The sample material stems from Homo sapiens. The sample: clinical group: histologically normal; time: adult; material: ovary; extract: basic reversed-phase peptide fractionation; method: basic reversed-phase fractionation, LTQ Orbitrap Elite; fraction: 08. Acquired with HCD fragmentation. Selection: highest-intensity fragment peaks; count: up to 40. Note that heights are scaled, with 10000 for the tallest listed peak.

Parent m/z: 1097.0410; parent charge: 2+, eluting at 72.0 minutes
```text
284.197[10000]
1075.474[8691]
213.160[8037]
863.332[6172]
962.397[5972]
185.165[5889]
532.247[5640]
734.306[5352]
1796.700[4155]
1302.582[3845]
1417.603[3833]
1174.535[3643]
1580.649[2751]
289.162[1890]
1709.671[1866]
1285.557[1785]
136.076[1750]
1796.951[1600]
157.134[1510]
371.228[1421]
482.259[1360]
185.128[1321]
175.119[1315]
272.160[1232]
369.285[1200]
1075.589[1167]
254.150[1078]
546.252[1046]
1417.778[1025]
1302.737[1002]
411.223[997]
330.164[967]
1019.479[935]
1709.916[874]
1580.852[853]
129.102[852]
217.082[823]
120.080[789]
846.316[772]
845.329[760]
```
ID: LVALSEYDQVLVESDNENR, probability 90%
Mods: none | Molecular formula: C93H149N25O36 | Calculated monoisotopic mass: 2192.0597 Da | Bonds covered: 6 of 18 | Neutral mass: 2192.067 Da
Explained peaks:
ion	m/z
b3	284.20
b2	213.16
a2	185.17
y4	532.25
y6	734.31
y2	289.16
imm(Y)	136.08
int AL-CO	157.13
int VALS	371.23
int AL	185.13
y1	175.12
int ALS	272.16
int ALS-H2O	254.15
int LSE	330.16
int SE	217.08
y7-NH3	846.32